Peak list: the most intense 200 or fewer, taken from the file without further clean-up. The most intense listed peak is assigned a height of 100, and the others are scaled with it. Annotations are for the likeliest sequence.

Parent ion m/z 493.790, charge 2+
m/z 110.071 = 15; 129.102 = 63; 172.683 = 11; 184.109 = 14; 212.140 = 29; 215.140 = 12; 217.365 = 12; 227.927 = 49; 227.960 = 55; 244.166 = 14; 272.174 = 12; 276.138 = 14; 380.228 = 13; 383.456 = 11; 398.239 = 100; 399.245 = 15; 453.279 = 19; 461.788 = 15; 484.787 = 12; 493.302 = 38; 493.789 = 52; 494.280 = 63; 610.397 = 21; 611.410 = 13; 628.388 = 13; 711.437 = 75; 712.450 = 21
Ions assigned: y2 (244.166), y4 (398.239), y6 (610.397), y7 (711.437), b2 (276.138), y1-H2O (129.102), y4-H2O (380.228), b2-CH4SO (212.140), precursor-CH4SO 2+ (461.788), precursor-H2O 2+ (484.787), precursor 2+ (493.789), y4 isotope (399.245)
Candidates: {"M[Oxidation]KTLVPGPK": 0.99}
Modifications: oxidation on M1; Formula: C44H79N11O12S; Bonds covered: 4 of 8; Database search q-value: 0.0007; Precursor neutral mass: 985.565 Da

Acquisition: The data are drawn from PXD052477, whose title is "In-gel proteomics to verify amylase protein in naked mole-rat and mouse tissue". Species listed for the study: Mus musculus and Heterocephalus glaber. Tissue homogenized in RIPA, SDS-PAGE, gel bands (22-65 kDa) excised, reduced, alkylated, trypsin digested, StageTip cleanup; nanoLC C18 on Orbitrap Exploris 480 with FAIMS (-40/-60 V), DDA top 12. The protease used was trypsin. Precursors were fragmented using HCD; instrument: Orbitrap Exploris 480.